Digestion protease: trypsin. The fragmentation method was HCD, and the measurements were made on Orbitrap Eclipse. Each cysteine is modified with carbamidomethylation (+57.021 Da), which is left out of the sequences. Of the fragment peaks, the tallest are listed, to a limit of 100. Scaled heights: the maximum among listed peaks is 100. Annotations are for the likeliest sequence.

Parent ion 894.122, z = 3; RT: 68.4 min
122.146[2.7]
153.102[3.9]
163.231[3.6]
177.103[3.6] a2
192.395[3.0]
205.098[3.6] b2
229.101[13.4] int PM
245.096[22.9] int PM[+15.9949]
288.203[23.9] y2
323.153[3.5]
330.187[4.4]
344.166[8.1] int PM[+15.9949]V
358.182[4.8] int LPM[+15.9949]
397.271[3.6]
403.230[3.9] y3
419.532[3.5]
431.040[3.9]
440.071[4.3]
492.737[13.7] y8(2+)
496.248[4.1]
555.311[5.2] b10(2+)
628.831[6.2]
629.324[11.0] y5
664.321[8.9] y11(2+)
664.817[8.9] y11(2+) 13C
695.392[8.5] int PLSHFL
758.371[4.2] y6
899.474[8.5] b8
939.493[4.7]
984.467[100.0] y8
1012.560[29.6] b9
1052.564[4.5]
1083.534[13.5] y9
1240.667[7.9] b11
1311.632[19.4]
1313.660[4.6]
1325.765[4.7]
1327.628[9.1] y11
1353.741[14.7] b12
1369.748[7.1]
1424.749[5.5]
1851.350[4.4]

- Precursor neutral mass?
  Computed: 2679.344 Da. Method: (m/z − 1.00728) × 3.

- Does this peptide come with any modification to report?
  Yep: oxidation on M14.

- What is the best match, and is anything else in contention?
  GFLPLSHFLPMLPM[+15.9949]VPEEPEDLR
How sure: 0.85
Not ruled out: GFLPLSHFLPM[+15.9949]LPMVPEEPEDLR [0.10]
These differ only in where the modification sits.

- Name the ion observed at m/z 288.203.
  That peak, m/z 288.203, is y2: the last 2 residues (LR), charge 1+.

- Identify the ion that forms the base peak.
  m/z 984.467 is due to y8, that is, the last 8 residues (PEEPEDLR), charge 1+.